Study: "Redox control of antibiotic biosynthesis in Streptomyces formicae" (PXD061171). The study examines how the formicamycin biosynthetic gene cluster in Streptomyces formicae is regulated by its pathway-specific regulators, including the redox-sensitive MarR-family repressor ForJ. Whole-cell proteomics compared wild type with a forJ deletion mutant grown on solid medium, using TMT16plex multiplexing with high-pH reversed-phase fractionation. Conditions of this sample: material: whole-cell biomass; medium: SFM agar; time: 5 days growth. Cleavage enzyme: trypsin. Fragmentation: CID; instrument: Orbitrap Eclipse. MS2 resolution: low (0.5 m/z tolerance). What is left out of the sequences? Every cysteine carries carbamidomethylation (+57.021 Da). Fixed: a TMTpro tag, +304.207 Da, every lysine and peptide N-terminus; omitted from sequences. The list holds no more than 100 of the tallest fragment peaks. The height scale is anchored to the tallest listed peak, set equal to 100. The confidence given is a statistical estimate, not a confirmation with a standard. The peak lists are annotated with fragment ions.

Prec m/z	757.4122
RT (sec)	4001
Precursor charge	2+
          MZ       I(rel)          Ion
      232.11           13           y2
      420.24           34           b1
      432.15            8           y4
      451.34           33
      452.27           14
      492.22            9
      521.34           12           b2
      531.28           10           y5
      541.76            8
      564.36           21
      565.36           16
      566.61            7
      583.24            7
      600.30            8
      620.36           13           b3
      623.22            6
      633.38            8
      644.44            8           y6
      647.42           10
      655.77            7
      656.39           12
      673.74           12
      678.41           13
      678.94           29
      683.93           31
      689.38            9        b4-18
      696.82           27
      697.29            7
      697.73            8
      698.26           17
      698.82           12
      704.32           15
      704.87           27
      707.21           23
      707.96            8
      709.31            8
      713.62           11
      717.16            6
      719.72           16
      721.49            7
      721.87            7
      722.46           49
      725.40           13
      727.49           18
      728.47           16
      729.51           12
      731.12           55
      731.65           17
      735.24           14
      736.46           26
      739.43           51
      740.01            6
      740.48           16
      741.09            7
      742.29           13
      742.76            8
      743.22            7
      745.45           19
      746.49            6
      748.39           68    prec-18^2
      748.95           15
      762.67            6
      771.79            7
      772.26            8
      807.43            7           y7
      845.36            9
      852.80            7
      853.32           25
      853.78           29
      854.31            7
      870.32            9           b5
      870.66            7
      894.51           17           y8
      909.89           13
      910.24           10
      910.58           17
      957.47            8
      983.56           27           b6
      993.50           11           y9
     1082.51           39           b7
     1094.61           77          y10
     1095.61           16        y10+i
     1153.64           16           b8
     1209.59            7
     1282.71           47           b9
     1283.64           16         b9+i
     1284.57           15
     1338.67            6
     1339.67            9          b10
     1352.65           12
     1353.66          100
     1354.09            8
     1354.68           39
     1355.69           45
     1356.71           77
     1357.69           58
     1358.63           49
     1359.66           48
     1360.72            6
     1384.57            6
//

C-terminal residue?
Arginine (R).

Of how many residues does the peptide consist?
A total of 11 residues.

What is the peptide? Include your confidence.
DTVSYLVAEGR (0.99)

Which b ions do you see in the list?
b1, b2, b3, b5, b6, b7, b8, b9 and b10.

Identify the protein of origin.
Citramalate synthase (KY5_5702, A0A291QG03), residues 136 to 146.

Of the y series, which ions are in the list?
y2, y4, y5, y6, y7, y8, y9 and y10.